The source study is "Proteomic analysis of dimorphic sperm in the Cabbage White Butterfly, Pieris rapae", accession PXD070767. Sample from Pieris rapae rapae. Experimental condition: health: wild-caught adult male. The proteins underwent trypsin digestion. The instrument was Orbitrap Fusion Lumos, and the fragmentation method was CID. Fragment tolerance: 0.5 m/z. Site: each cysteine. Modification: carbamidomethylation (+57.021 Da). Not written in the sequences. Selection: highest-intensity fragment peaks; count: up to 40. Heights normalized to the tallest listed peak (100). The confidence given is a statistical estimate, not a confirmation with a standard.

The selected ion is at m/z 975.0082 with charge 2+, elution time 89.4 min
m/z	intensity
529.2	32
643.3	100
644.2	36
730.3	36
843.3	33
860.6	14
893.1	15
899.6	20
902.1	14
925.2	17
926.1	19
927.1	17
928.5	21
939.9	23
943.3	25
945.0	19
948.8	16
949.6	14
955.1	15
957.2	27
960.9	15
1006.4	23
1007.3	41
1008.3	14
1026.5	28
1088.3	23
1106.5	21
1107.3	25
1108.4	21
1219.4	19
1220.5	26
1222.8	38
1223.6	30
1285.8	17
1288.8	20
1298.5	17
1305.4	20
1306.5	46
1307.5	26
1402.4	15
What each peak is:
y_5	529.2
y_6 +N	643.3
y_7 +S	730.3
y_8 +I	843.3
y_9 +Y	1006.4
b_8	943.3
b_9 +Y	1106.5
b_11 +IS	1306.5
b_11 M+1	1307.5
Assignment: SLQSVEWLYISNPSGIR (prob. 0.90)
Calculated mass: 1948.0054 Da | Precursor mass error: -1.8 ppm | Intensity explained: 34% | Cleavages seen: 5 of 16 | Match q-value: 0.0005 | Neutral mass: 1948.002 Da | Order not fixed by the main ion series: S1-L8, P13-R17